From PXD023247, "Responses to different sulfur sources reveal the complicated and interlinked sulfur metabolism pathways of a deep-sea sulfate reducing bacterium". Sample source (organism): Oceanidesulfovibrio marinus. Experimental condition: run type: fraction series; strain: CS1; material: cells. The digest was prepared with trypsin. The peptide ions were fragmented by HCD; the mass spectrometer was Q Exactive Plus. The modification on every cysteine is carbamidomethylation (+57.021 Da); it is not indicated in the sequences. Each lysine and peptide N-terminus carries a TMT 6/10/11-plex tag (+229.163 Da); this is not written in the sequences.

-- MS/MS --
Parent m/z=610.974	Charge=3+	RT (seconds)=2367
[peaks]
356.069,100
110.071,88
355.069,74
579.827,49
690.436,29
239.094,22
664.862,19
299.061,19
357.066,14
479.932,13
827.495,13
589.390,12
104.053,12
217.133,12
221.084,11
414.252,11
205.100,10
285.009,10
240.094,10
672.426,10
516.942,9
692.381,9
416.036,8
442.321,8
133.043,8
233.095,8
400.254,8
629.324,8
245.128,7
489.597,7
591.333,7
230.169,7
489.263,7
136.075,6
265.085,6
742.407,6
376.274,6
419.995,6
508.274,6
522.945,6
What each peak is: 265.085 y2 +MD | 442.321 b2 +LV | 589.390 b3 +F | 690.436 b4 +T | 827.495 b5 +H | 414.252 b5 2+ | 664.862 b10 2+ | 672.426 b4-H2O | 104.053 Imm-M | 110.071 Imm-H | 230.169 intact tag
What it could be: {"LVFTHPFEAGHTMD": "likely"}